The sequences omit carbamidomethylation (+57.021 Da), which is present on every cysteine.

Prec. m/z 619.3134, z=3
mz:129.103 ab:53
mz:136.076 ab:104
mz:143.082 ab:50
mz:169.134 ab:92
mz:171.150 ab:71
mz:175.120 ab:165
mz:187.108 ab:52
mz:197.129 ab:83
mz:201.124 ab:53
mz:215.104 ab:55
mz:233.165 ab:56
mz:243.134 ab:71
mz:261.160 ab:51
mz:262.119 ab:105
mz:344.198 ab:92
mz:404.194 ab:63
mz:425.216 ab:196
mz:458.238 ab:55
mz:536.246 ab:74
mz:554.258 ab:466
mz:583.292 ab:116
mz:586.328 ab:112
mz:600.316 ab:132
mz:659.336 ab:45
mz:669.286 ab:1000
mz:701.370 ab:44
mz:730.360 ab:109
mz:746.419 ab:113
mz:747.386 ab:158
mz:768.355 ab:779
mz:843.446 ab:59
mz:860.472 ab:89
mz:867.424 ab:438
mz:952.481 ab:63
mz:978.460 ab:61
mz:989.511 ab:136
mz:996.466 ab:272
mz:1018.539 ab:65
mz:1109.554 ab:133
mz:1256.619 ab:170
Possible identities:
1. AAFNPVFLEVVDESYR: 0.99
Calculated monoisotopic mass: 1854.9152 Da
Precursor mass error: +1.7 ppm
Share of listed intensity explained: 92%
Bond coverage: 11 of 15
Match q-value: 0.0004
Ion assignments: 136.076 is Imm-Y | 143.082 is b_2 | 169.134 is internal PV-CO | 175.120 is y_1 | 187.108 is internal VD-CO | 197.129 is internal PV | 215.104 is internal VD | 233.165 is internal FL-CO | 243.134 is internal LE | 261.160 is internal FL | 262.119 is internal FN | 344.198 is internal PVF | 404.194 is b_4 | 425.216 is y_3 | 458.238 is internal FNPV | 536.246 is y_4-H2O | 554.258 is y_4 | 583.292 is b_6-NH3 | 586.328 is internal PVFLE | 600.316 is b_6 | 669.286 is y_5 | 730.360 is b_7-NH3 | 747.386 is b_7 | 768.355 is y_6 | 843.446 is b_8-NH3 | 860.472 is b_8 | 867.424 is y_7 | 978.460 is y_8-H2O | 989.511 is b_9 | 996.466 is y_8 | 1109.554 is y_9 | 1256.619 is y_10

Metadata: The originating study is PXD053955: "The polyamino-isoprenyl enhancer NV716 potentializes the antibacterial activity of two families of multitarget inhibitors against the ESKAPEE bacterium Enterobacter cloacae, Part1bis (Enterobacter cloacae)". Species sampled: Enterobacter cloacae. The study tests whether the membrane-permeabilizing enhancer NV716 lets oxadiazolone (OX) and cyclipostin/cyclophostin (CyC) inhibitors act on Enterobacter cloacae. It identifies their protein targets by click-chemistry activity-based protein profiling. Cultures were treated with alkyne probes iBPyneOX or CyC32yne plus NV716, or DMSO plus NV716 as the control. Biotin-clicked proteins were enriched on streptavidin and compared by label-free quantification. Sample conditions: strain: ATCC 23355; material: cell lysate; extract: streptavidin enrichment of click-labelled proteins. Proteins were proteolysed with trypsin. Instrument = Q Exactive Plus. Where isotope peaks gave a fragment's charge, it was converted to its singly charged m/z.